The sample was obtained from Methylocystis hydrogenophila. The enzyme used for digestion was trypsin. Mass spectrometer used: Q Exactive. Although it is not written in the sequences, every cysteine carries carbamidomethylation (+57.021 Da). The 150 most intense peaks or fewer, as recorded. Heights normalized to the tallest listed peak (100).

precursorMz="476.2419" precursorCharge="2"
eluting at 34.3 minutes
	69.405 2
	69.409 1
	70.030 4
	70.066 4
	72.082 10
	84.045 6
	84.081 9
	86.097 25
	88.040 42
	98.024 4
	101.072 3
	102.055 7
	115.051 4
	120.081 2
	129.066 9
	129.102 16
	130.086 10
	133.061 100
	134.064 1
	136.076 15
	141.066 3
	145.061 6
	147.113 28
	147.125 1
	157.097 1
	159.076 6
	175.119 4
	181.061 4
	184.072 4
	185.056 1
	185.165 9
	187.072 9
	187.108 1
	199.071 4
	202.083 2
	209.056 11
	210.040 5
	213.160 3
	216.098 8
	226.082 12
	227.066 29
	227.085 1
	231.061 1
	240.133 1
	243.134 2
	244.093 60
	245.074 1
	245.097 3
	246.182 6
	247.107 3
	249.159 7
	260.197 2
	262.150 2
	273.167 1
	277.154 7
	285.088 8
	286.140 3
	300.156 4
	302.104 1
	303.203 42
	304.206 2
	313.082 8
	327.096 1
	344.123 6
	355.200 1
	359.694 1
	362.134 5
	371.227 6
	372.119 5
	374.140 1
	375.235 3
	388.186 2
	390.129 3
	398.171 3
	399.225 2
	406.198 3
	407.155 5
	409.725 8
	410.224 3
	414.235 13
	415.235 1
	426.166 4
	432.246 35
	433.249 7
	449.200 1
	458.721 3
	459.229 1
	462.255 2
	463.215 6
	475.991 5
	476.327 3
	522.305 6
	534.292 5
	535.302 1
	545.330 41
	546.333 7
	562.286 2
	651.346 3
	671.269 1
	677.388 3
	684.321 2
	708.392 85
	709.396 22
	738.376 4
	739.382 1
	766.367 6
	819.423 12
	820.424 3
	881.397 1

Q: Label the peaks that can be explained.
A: y(1) +K 147.11, y(2) +V 246.18, y(3) +G 303.20, y(4) +E 432.25, y(5) +I 545.33, y(5)++ 273.17, y(6) +Y 708.39, b(2) +DQ 244.09, b(3) +Y 407.16, y(1)-H2O 129.10, y(1)-NH3 130.09, y(4)-H2O 414.24, y(7)-NH3 819.42, y(7)-H2O++ 409.73, b(2)-H2O 226.08, b(2)-NH3 227.07, b(3)-NH3 390.13, a(1) 88.04, a(2) 216.10, internal-GV 157.10, internal-EG-CO 159.08, internal-EG 187.07, internal-IE 243.13, internal-YI-CO 249.16, internal-YI 277.15, internal-EGV 286.14, internal-IEG 300.16, internal-YIE-H2O 388.19, internal-IEGV 399.23, internal-YIE 406.20, internal-YIEG 463.22, imm. V 72.08, imm. E-H2O 84.05, imm. K-NH3 84.08, imm. L/I 86.10, imm. Q 101.07, imm. E 102.06, imm. Y 136.08, b(2)-H2O isotope 227.09, b(2) isotope 245.10, y(3) isotope 304.21, y(7)-H2O++ isotope 410.22, y(4)-H2O isotope 415.24, y(4) isotope 433.25, y(5) isotope 546.33, y(6) isotope 709.40, y(7)-NH3 isotope 820.42

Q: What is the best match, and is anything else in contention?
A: DQYIEGVK
Confidence: almost certain

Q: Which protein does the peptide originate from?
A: Tyrosinase family protein (F7D13_00450, A0ABX6ECD1, Methylocystis rosea), residues 16 to 23 (not unique: other genes encoding it, 1).

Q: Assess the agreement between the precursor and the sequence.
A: Computed m/z 476.2427, giving -1.7 ppm error.